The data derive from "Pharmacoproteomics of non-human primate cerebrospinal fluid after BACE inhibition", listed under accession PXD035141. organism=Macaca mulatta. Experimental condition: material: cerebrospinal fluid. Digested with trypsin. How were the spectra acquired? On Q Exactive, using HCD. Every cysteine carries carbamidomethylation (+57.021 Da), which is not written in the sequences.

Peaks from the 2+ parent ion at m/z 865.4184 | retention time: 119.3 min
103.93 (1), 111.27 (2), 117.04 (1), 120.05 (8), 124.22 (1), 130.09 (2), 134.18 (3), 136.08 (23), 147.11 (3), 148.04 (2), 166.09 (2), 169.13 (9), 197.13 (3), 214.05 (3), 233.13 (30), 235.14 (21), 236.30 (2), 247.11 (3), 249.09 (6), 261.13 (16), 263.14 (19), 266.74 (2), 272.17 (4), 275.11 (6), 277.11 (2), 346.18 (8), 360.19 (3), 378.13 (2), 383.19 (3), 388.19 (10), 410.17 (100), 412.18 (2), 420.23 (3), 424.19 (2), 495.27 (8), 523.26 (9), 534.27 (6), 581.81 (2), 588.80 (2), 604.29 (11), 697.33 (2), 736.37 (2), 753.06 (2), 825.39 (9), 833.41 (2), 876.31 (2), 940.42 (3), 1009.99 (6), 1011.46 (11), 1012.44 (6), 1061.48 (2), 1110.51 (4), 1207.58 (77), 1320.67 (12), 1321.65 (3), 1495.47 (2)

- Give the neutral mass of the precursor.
  It comes to 1728.822 Da, via (m/z − 1.00728) × 2.

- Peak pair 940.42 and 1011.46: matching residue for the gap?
  The residue matching the gap of 71.04 is alanine (A), residue mass 71.04.

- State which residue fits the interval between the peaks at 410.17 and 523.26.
  The difference is 113.09, which corresponds to leucine or isoleucine (L/I), residue mass 113.08.

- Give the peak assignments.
  b3 at 410.17, y10 at 1207.58, internal M[+15.9949]L-CO at 233.13, immonium Y at 136.08, a2 at 235.14, b2 at 263.14, internal M[+15.9949]L at 261.13, y11 at 1320.67, y10^2+ at 604.29, y8 at 1011.46, y6 at 825.39, b4 at 523.26, internal PV-CO at 169.13, b3-CH4SO at 346.18, a4 at 495.27, y4 at 534.27, y9 at 1110.51, y7 at 940.42, internal PVAD at 383.19, y1 at 147.11, internal VM[+15.9949] at 247.11, internal PV at 197.13, y3 at 420.23, y5 at 697.33, y1-NH3 at 130.09

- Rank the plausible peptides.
  YVM[+15.9949]LPVADQYNCIK (high)

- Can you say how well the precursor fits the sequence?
  Calculation gives m/z 865.4180, hence an error of +0.4 ppm.

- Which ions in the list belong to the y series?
  y1, y3, y4, y5, y6, y7, y8, y9, y10 and y11.